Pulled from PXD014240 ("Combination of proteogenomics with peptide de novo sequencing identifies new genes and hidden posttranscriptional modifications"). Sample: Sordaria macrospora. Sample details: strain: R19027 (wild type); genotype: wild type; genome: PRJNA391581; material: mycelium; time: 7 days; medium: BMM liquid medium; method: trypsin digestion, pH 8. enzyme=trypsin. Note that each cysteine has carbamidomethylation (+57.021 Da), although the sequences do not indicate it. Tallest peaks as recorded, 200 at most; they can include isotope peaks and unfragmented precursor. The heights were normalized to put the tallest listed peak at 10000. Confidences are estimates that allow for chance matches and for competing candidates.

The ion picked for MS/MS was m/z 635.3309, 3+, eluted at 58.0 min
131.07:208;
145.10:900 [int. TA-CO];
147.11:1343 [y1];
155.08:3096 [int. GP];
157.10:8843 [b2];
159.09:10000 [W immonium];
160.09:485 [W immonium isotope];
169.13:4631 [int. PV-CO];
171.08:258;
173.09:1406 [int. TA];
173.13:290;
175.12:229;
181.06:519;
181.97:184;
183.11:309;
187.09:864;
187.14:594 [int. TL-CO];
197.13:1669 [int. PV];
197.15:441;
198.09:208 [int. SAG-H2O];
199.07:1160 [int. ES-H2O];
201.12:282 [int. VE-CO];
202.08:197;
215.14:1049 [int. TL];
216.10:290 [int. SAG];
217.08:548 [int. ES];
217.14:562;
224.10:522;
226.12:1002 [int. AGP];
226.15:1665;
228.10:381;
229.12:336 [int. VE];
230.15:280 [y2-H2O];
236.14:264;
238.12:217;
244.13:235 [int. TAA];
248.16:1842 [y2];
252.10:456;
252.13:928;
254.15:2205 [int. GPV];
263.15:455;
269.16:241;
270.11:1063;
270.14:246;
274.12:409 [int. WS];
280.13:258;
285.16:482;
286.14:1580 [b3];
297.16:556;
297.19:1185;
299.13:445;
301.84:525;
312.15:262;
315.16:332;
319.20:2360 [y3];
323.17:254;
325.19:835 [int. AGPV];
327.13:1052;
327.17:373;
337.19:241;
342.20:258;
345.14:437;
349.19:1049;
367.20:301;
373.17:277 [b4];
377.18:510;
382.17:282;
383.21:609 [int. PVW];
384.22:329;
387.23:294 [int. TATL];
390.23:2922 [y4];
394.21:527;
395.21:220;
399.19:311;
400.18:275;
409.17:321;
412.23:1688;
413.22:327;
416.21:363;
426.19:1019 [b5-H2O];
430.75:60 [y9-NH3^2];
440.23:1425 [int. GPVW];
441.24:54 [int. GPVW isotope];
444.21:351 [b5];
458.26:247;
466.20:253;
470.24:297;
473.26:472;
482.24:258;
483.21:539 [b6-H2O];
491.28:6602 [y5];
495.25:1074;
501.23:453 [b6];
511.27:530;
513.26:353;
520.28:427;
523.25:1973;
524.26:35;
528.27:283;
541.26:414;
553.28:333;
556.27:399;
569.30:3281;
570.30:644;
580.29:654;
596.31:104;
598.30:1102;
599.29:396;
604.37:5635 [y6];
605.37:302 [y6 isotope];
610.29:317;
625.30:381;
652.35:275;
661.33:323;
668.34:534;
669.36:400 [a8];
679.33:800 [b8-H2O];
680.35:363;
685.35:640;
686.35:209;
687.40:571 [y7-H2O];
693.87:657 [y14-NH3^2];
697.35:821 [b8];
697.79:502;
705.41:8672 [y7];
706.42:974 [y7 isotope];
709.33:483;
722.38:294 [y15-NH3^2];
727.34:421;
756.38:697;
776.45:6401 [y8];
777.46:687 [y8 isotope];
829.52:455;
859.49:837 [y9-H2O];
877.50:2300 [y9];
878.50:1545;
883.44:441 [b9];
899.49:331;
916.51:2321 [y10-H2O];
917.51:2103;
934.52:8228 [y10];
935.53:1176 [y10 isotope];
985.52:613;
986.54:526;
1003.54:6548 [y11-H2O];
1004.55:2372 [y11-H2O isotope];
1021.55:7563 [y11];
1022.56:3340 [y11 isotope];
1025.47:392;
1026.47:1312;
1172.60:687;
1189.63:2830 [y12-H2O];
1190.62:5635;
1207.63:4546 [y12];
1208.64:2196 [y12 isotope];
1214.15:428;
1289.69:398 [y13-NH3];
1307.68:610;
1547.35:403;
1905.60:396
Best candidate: GVESAGPVWSGTATLTAATK
Probability: 0.99
Alternatives: none
PTMs: none | Precursor error: +1.1 ppm | Bond coverage: 17 of 19 | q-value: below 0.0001 | From protein: Superoxide dismutase 1 copper chaperone (SMACR_02125, A0A8S8ZUX1) | Position in protein: 205-224 | Protein's organism: Sordaria macrospora | Observed mass: 1902.971 Da